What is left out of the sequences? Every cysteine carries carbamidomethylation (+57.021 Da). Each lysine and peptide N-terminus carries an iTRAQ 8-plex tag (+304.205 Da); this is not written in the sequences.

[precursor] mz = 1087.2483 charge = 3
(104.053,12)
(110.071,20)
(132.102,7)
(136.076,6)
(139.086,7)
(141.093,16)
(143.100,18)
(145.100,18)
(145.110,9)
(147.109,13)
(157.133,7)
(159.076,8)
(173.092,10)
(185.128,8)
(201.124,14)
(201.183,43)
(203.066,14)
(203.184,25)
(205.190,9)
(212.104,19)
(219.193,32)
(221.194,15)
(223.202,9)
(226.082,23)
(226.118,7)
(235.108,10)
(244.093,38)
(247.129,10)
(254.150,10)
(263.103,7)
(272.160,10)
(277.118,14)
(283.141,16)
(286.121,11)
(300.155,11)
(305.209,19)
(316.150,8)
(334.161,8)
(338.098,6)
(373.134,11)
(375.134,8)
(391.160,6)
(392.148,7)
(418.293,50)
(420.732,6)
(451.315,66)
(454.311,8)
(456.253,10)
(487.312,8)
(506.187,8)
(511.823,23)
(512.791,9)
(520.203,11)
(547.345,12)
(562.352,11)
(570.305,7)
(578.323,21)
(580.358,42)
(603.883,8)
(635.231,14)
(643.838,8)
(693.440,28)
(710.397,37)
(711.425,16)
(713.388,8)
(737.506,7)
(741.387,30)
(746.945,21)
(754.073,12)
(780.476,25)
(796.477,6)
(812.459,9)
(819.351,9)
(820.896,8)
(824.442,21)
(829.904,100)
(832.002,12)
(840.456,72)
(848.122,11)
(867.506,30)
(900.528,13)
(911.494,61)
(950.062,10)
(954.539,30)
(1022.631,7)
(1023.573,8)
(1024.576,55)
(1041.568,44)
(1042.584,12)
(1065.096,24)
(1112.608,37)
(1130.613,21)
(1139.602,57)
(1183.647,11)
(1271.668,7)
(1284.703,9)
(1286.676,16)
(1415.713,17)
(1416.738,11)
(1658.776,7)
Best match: KVADALTNAVAHVDDMPNALSALSDL, probability 0.90
PTMs: only the fixed ones | Precursor error: -4.6 ppm | Matched intensity: 15% | Bond coverage: 17 of 25 | Observed mass: 3258.723 Da
Peak assignments:
1065.096  b15++
511.823  b4++
1130.613  b16++
746.945  b9++
110.071  immonium H
305.209  intact tag
711.425  b8++
900.528  b12++
104.053  immonium M
547.345  b5++
832.002  b11++
247.129  y2+
950.062  b13++
334.161  y3+
603.883  b6++
316.150  y3-H2O+
454.311  b3++
737.506  b1+
1271.668  b19++
1022.631  b4+
132.102  y1+
796.477  b10++

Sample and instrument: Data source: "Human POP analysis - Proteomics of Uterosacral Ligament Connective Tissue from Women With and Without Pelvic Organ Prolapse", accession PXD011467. The sample originates from Homo sapiens. Experimental condition: material: uterosacral ligament connective tissue. The protease used was trypsin. The peptides were measured on Q Exactive.